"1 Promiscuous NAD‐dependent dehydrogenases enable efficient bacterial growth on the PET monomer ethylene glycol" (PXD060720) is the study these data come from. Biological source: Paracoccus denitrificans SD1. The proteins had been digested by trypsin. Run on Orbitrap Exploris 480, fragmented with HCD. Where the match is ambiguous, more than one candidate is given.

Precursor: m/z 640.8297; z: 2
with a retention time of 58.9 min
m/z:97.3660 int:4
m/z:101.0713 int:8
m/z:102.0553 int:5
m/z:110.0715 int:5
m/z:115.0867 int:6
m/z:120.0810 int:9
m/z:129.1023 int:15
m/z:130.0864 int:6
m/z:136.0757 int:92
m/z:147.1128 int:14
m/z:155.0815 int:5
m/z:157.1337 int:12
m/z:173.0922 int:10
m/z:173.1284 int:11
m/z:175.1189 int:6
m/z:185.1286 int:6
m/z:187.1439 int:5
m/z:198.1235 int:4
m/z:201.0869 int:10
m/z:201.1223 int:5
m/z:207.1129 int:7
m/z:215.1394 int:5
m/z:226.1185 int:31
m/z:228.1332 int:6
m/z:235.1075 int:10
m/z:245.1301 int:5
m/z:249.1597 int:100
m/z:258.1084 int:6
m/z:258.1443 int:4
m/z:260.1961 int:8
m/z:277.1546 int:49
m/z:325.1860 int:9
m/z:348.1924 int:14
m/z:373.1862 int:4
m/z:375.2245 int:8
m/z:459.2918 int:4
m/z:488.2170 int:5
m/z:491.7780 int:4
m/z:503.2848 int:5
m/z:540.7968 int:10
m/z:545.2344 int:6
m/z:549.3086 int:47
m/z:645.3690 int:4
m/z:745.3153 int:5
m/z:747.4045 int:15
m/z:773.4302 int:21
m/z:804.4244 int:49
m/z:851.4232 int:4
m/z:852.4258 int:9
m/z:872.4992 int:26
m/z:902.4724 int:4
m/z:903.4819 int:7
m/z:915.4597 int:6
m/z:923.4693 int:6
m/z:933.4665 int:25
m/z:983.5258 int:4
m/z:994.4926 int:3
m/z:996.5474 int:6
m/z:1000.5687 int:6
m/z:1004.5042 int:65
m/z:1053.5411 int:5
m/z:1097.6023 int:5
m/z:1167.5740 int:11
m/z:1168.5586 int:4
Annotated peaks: {"147.1128": "y1", "260.1961": "y2", "375.2245": "y3", "503.2848": "y4", "747.4045": "y6", "804.4244": "y7", "933.4665": "y8", "1004.5042": "y9", "1167.5740": "y10", "277.1546": "b2", "348.1924": "b3", "129.1023": "y1-H2O", "130.0864": "y1-NH3", "915.4597": "y8-H2O", "249.1597": "a2", "155.0815": "internal-GP", "173.0922": "internal-AE-CO", "201.0869": "internal-AE", "207.1129": "internal-YA-CO", "235.1075": "internal-YA", "245.1301": "internal-PF", "258.1084": "internal-AEG", "373.1862": "internal-PFQ", "488.2170": "internal-PFQD", "101.0713": "imm(Q)", "102.0553": "imm(E)", "120.0810": "imm(F)", "136.0757": "imm(Y)"}
ID: LYAEGPFQDLK
Reliability: 99%
Competing matches: -
Mods: none | Molecular formula: C60H89N13O18 | Calculated monoisotopic mass: 1279.6449 Da | Precursor mass error: -0.0 ppm | Share of listed intensity explained: 65% | Bonds covered: 9 of 10 | Measured neutral mass: 1279.645 Da
Probable co-eluting peptide: LAPQVGAWALQK (2+), giving b2 185.1286, y4 459.2918, y5 645.3690, y7 773.4302, y8 872.4992